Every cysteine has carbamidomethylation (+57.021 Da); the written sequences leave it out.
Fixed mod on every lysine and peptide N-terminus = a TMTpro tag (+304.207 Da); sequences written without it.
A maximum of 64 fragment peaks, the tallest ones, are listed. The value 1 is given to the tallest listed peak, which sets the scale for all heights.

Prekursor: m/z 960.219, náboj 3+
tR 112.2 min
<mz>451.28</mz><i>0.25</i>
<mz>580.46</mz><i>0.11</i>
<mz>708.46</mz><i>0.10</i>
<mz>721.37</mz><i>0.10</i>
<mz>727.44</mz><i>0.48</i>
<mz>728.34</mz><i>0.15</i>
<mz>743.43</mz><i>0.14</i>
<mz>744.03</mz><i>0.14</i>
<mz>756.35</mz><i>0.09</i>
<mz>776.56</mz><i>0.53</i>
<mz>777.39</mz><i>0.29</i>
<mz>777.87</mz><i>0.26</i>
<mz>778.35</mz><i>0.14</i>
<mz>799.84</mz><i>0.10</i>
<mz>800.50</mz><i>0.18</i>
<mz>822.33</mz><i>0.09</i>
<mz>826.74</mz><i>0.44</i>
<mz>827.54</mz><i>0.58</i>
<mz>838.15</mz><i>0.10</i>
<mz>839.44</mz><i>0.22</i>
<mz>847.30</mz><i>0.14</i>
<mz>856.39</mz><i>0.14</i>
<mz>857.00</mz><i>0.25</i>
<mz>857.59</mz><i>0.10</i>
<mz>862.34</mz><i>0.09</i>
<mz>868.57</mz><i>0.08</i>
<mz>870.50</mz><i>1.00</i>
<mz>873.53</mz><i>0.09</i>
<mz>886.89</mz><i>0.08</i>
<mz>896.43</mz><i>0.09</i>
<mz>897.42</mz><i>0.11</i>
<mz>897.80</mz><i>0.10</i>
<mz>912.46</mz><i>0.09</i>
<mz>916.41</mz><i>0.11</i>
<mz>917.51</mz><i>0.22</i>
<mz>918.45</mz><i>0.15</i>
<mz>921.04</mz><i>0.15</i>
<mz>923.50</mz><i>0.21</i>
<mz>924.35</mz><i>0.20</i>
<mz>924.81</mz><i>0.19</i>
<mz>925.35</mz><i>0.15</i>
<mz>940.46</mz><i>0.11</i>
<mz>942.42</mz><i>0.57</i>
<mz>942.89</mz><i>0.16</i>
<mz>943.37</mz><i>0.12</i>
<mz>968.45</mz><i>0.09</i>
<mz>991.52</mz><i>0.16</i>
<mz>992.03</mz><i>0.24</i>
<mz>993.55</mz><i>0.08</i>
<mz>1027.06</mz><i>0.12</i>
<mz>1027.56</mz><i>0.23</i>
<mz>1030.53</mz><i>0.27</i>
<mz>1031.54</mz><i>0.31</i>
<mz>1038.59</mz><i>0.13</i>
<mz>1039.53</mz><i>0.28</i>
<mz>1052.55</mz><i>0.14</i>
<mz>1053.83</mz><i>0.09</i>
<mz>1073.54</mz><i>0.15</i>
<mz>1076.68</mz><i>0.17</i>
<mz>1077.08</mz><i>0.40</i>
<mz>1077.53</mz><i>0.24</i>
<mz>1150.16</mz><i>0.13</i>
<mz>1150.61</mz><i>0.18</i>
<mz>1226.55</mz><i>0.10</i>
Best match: N[Deamidated]GVELVLPVDVLVSTDFPDLK
Est. probability: 70%
Next best: nothing close
Assigned peaks:
<mz>451.28</mz><i>0.25</i> <y1>
<mz>580.46</mz><i>0.11</i> <none>
<mz>708.46</mz><i>0.10</i> <none>
<mz>721.37</mz><i>0.10</i> <none>
<mz>727.44</mz><i>0.48</i> <none>
<mz>728.34</mz><i>0.15</i> <none>
<mz>743.43</mz><i>0.14</i> <none>
<mz>744.03</mz><i>0.14</i> <none>
<mz>756.35</mz><i>0.09</i> <none>
<mz>776.56</mz><i>0.53</i> <y4>
<mz>777.39</mz><i>0.29</i> <none>
<mz>777.87</mz><i>0.26</i> <none>
<mz>778.35</mz><i>0.14</i> <none>
<mz>799.84</mz><i>0.10</i> <none>
<mz>800.50</mz><i>0.18</i> <none>
<mz>822.33</mz><i>0.09</i> <none>
<mz>826.74</mz><i>0.44</i> <y12 2+ or b13 2+>
<mz>827.54</mz><i>0.58</i> <none>
<mz>838.15</mz><i>0.10</i> <none>
<mz>839.44</mz><i>0.22</i> <none>
<mz>847.30</mz><i>0.14</i> <none>
<mz>856.39</mz><i>0.14</i> <none>
<mz>857.00</mz><i>0.25</i> <none>
<mz>857.59</mz><i>0.10</i> <none>
<mz>862.34</mz><i>0.09</i> <none>
<mz>868.57</mz><i>0.08</i> <none>
<mz>870.50</mz><i>1.00</i> <b14 2+>
<mz>873.53</mz><i>0.09</i> <none>
<mz>886.89</mz><i>0.08</i> <none>
<mz>896.43</mz><i>0.09</i> <none>
<mz>897.42</mz><i>0.11</i> <none>
<mz>897.80</mz><i>0.10</i> <none>
<mz>912.46</mz><i>0.09</i> <none>
<mz>916.41</mz><i>0.11</i> <none>
<mz>917.51</mz><i>0.22</i> <b6>
<mz>918.45</mz><i>0.15</i> <b6 M+1>
<mz>921.04</mz><i>0.15</i> <b15 2+>
<mz>923.50</mz><i>0.21</i> <y5>
<mz>924.35</mz><i>0.20</i> <none>
<mz>924.81</mz><i>0.19</i> <none>
<mz>925.35</mz><i>0.15</i> <none>
<mz>940.46</mz><i>0.11</i> <none>
<mz>942.42</mz><i>0.57</i> <none>
<mz>942.89</mz><i>0.16</i> <none>
<mz>943.37</mz><i>0.12</i> <none>
<mz>968.45</mz><i>0.09</i> <none>
<mz>991.52</mz><i>0.16</i> <none>
<mz>992.03</mz><i>0.24</i> <none>
<mz>993.55</mz><i>0.08</i> <none>
<mz>1027.06</mz><i>0.12</i> <none>
<mz>1027.56</mz><i>0.23</i> <none>
<mz>1030.53</mz><i>0.27</i> <b7>
<mz>1031.54</mz><i>0.31</i> <y16 2+>
<mz>1038.59</mz><i>0.13</i> <y6>
<mz>1039.53</mz><i>0.28</i> <none>
<mz>1052.55</mz><i>0.14</i> <none>
<mz>1053.83</mz><i>0.09</i> <none>
<mz>1073.54</mz><i>0.15</i> <none>
<mz>1076.68</mz><i>0.17</i> <none>
<mz>1077.08</mz><i>0.40</i> <none>
<mz>1077.53</mz><i>0.24</i> <none>
<mz>1150.16</mz><i>0.13</i> <none>
<mz>1150.61</mz><i>0.18</i> <none>
<mz>1226.55</mz><i>0.10</i> <y8>

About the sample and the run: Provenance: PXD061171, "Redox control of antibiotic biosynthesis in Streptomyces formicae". Origin (species): Streptomyces formicae. Experimental condition: material: whole-cell biomass; medium: SFM agar; time: 5 days growth. The protease here was trypsin. Tandem mass spectra were obtained on Orbitrap Eclipse by means of CID fragmentation. The fragment scans are low resolution (about ±0.5 m/z).